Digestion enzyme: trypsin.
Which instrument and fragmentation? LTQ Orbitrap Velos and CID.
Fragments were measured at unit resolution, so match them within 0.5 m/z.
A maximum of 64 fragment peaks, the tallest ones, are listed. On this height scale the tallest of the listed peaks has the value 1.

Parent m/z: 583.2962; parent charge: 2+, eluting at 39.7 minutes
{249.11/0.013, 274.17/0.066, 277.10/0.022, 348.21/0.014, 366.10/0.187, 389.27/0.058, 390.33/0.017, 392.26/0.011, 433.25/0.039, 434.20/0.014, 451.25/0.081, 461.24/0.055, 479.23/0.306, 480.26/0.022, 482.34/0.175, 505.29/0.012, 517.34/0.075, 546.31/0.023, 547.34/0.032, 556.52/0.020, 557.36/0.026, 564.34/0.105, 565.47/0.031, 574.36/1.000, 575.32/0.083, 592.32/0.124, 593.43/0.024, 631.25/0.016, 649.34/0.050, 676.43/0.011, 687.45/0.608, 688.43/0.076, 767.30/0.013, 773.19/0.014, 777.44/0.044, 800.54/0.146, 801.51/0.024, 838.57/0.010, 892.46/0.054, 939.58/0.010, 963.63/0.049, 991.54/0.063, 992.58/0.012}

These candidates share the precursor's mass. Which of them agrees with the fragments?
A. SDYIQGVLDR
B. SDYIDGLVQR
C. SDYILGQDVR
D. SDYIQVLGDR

Selected: C, SDYILGQDVR.

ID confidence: 99%
Peak assignments: y6 at 687.45 | b4 at 479.23 | b3 at 366.10 | y8^2 at 482.34 | y7 at 800.54 | b5 at 592.32 | a5 at 564.34 | a4 at 451.25 | y6 isotope at 688.43 | y4 at 517.34 | y2 at 274.17 | b9 at 991.54 | y3 at 389.27 | b4-H2O at 461.24 | b8 at 892.46 | b6 at 649.34 | b7 at 777.44 | y5-NH3 at 557.36 | y7 isotope at 801.51 | b5 isotope at 593.43 | b4 isotope at 480.26 | y3 isotope at 390.33 | b3-H2O at 348.21 | b9 isotope at 992.58